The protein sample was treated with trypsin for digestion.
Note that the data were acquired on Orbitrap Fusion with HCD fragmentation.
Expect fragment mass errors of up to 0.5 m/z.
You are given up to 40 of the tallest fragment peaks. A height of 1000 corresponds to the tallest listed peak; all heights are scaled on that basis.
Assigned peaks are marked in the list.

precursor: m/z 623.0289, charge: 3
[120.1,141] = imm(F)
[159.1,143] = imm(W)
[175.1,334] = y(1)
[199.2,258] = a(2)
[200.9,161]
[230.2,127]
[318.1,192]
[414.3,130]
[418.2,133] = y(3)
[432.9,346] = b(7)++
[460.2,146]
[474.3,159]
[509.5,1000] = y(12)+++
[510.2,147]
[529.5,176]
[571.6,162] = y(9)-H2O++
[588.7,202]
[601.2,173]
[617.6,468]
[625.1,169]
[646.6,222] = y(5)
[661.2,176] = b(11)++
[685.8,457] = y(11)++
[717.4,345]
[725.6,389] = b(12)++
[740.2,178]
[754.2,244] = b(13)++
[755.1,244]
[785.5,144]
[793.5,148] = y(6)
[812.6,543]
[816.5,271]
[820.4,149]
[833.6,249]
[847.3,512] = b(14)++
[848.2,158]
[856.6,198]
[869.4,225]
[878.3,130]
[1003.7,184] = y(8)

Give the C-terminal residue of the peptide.
Arginine (R)

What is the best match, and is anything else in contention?
LIDRPIRPLFVEGWR
ID confidence: near certain
Close rivals: n/a

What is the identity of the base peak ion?
Ion: y(12)+++. m/z: 509.5. Corresponds to the last 12 residues (RPIRPLFVEGWR), charge 3+.

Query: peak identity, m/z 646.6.
Identity of m/z 646.6: y(5) - the last 5 residues (VEGWR), charge 1+.

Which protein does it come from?
Polyribonucleotide nucleotidyltransferase (pnp, A9W8P8), residues 94 to 108.